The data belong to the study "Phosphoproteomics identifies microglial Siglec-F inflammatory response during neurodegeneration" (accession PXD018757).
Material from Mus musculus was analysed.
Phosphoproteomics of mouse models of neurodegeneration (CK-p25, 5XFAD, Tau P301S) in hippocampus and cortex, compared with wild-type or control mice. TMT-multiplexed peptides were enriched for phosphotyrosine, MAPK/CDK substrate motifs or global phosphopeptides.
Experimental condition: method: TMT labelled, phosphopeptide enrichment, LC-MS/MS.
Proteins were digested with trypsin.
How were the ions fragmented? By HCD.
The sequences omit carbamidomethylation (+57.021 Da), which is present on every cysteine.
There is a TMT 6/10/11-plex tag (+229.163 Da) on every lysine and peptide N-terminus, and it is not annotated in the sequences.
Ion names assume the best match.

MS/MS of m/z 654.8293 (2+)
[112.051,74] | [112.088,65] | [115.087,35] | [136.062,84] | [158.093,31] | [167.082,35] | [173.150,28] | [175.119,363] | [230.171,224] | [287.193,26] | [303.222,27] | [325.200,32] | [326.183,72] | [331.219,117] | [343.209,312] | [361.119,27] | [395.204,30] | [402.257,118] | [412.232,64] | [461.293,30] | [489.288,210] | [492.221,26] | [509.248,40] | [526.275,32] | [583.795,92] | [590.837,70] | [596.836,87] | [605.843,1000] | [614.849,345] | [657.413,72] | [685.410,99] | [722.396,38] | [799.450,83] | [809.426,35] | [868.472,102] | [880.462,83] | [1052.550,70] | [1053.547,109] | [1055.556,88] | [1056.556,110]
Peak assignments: y1 175.119 | y3 343.209 | b1 331.219 | b2 402.257 | b3 489.288 | b5 685.410 | b6 799.450 | y1-NH3 158.093 | y3-H2O 325.200 | y3-NH3 326.183 | y4-H3PO4 412.232 | y5-H3PO4 526.275 | y7-H3PO4 722.396 | y8-H3PO4 809.426 | y9-H3PO4 880.462 | b7-H3PO4 868.472 | a1 303.222 | a3 461.293 | a5 657.413 | p-H3PO4++ 605.843 | imm(R-NH3) 112.088 | intact tag 230.171
Matches:
1. TASPVNS[Phospho]PAR | confident
Modified residues: phosphorylation on S7 | Precursor mass error: +0.2 ppm | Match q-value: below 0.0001 | Precursor neutral mass: 1307.644 Da | Order not shown by the fragments: P4-V5, P8-A9